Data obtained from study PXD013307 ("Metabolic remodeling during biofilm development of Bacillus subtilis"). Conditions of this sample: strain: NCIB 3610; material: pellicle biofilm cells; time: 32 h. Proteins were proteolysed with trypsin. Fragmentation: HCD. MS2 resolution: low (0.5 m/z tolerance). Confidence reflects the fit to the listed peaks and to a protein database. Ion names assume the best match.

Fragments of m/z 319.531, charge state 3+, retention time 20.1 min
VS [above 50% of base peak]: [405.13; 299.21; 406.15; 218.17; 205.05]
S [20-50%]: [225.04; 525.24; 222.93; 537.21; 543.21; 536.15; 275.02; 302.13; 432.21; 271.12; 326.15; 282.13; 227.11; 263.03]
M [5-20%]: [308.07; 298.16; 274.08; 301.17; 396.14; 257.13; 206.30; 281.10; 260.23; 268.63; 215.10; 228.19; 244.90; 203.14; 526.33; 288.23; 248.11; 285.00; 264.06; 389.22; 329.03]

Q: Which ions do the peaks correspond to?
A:
ion	m/z
y2	218.17
y4	432.21
b3	299.21
b4	396.14
b5	525.24
a3	271.12
y5++ or b3-H2O	281.10
b5 M+1	526.33

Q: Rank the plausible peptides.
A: KVAPELTAK (prob. 0.90)

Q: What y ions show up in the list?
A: y2 and y4.